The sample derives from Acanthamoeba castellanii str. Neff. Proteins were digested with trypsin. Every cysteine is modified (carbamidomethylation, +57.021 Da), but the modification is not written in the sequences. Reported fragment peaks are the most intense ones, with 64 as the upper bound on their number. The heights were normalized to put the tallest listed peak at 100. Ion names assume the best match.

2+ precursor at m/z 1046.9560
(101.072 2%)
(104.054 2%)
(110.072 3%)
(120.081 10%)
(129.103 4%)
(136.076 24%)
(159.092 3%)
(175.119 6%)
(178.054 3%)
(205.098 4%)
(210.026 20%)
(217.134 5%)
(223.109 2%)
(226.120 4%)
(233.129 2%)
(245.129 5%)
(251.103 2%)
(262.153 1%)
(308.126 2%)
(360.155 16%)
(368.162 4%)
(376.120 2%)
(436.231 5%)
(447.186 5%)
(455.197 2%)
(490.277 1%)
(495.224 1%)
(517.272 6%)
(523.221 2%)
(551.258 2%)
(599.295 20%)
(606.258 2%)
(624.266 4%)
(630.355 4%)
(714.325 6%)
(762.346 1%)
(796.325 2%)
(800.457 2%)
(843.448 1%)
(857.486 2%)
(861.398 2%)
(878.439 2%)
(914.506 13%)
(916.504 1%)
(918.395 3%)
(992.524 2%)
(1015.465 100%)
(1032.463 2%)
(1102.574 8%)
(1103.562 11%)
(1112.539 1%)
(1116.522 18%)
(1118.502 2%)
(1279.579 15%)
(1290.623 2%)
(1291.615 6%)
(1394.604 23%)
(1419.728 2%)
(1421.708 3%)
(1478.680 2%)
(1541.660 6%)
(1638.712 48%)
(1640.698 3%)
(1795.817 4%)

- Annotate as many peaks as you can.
  y1	175.119
y4	436.231
y5	599.295
y6	714.325
y7	861.398
y8	918.395
y9	1015.465
y10	1116.522
y11	1279.579
y12	1394.604
y13	1541.660
y14	1638.712
b2	205.098
b3	368.162
b4	455.197
y13-H2O 2+	762.346
b7-H2O	796.325
internal PF-CO	217.134
internal YS-CO	223.109
internal PF	245.129
internal YS	251.103
internal GYS	308.126
internal PFD	360.155
internal SPFD	447.186
internal YSPF	495.224
internal PFDY	523.221
internal PFDYT	624.266
immonium F	120.081
immonium Y	136.076

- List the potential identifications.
    FGYSPFDYTPGFDYGFGR (prob. 0.99)

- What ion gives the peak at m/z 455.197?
  m/z 455.197 is identified as b4, representing the first 4 residues (FGYS), charge 1+.

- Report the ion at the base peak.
  The ion observed at m/z 1015.465 is y9. It represents the last 9 residues (PGFDYGFGR), charge 1+.

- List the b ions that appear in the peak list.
  b2, b3 and b4.